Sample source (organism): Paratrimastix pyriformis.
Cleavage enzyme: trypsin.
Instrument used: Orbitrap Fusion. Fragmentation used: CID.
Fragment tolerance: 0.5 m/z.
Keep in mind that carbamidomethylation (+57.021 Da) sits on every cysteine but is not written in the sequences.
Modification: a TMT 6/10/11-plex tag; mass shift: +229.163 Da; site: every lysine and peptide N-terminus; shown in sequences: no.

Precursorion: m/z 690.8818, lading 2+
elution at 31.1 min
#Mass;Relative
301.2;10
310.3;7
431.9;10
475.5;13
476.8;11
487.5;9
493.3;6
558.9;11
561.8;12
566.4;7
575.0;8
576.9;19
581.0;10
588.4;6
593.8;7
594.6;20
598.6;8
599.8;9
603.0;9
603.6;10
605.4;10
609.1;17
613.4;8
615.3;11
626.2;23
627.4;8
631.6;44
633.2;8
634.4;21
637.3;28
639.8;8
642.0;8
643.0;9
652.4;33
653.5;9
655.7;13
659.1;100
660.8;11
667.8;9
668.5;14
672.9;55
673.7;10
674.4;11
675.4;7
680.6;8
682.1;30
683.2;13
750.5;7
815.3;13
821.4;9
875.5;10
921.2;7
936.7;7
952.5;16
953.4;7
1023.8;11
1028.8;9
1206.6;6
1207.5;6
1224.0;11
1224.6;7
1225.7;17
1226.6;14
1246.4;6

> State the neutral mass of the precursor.
The neutral mass is 1379.749 Da, from (m/z − 1.00728) × 2.

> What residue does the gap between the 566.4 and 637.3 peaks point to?
Subtraction gives 70.9, which matches the residue mass of alanine (A) (71.0).

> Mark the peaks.
* 631.6 = y5
* 815.3 = y7
* 952.5 = y8
* 476.8 = y8(2+)
* 1023.8 = y9
* 301.2 = b1
* 566.4 = b4
* 637.3 = b5
* 750.5 = b6
* 821.4 = b7
* 475.5 = b8(2+)
* 1206.6 = b10
* 613.4 = y5-H2O
* 682.1 = prec-H2O(2+)
* 953.4 = y8 13C

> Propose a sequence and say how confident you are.
AGAHAIAQQER
P(correct): 0.99